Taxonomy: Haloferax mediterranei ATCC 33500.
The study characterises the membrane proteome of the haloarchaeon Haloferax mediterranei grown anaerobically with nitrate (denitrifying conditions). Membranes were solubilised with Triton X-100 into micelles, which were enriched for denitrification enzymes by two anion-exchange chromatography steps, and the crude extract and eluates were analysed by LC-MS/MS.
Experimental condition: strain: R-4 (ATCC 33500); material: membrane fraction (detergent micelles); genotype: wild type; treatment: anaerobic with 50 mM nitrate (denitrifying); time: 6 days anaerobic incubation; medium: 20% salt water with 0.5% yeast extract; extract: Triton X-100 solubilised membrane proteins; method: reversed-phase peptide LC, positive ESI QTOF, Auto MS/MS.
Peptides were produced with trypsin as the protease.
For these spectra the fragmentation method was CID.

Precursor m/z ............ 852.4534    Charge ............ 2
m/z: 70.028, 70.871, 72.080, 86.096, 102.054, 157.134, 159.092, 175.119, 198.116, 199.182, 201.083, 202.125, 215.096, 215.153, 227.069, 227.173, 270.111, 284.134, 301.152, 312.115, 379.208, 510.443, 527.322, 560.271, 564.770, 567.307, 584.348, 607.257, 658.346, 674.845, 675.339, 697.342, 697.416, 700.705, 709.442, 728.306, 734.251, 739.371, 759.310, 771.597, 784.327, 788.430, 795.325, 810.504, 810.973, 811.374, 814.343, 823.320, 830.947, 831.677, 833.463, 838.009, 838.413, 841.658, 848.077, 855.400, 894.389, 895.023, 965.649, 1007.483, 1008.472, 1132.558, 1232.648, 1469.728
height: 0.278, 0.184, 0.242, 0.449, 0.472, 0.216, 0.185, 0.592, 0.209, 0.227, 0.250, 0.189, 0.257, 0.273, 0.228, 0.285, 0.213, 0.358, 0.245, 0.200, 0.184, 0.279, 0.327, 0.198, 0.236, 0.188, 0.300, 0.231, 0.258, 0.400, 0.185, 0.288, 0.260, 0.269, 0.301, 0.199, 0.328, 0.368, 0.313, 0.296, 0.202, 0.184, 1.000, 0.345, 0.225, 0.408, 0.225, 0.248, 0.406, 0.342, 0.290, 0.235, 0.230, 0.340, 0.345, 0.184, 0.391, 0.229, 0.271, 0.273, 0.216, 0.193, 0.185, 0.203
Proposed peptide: LIEK[+43.0058]GILVDGDEGFR
Probability: 85%
Mods: carbamylation on K4 | Formula: C75H122N20O25 | Theoretical neutral mass: 1702.8890 Da | Intensity explained: 35% | Bond coverage: 9 of 14 | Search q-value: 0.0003 | Protein match: DUF106 domain-containing protein (HFX_2509, I3R7I1) | Protein positions: 51-65 | Protein's organism: Haloferax mediterranei | Observed mass: 1702.892 Da
Identified fragments: Imm-V 72.08, Imm-L/I 86.10, Imm-E 102.05, y1 175.12, a2 199.18, b2 227.17, y3 379.21, b4 527.32, b5-NH3 567.31, b5 584.35, y12 2+ 674.85, b6 697.42, y13 2+ 739.37, y7 795.33, b7 810.50, y8 894.39, y9 1007.48